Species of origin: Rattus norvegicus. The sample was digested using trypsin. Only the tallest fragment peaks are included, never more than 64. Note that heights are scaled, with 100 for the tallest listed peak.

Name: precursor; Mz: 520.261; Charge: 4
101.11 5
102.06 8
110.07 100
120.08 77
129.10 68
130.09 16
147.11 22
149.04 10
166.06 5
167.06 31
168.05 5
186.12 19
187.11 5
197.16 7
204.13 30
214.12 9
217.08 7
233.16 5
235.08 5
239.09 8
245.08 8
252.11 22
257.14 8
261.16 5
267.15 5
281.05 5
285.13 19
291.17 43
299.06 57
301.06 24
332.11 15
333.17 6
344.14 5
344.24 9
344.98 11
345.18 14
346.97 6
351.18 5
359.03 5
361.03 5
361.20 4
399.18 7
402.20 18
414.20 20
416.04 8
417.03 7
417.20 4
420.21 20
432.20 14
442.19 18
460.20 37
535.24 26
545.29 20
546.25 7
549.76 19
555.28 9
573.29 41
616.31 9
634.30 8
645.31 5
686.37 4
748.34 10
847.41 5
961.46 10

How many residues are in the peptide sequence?
The peptide has 18 residues.

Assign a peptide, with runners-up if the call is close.
KTDDIIFFHNVNVDESGK
Posterior probability: 99%
Competing matches: none

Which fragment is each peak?
101.11 -> a_1, 102.06 -> E immonium, 110.07 -> H immonium, 120.08 -> F immonium, 129.10 -> y_1-H2O, 130.09 -> y_1-NH3, 147.11 -> y_1, 186.12 -> y_2-H2O, 187.11 -> y_2-NH3, 204.13 -> y_2, 214.12 -> int. NV, 217.08 -> int. TD, 233.16 -> int. IF-CO, 245.08 -> int. DE, 252.11 -> int. HN, 257.14 -> int. FH-CO, 261.16 -> int. IF, 285.13 -> int. FH, 291.17 -> y_3, 332.11 -> int. TDD, 344.14 -> int. DDI, 345.18 -> b_3, 351.18 -> int. HNV, 399.18 -> int. FHN, 402.20 -> y_4-H2O, 420.21 -> y_4, 432.20 -> int. FFH, 442.19 -> b_4-H2O, 460.20 -> b_4, 535.24 -> y_5, 545.29 -> a_5, 546.25 -> int. FFHN, 549.76 -> y_10 2+, 555.28 -> b_5-H2O, 573.29 -> b_5, 616.31 -> b_10 2+, 634.30 -> y_6, 686.37 -> b_6, 748.34 -> y_7, 847.41 -> y_8, 961.46 -> y_9

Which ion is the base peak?
m/z 110.07: H immonium, the immonium ion of histidine.

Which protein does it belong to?
Odorant binding protein I f (Obp1f, Q9QYU9), residues 109 to 126.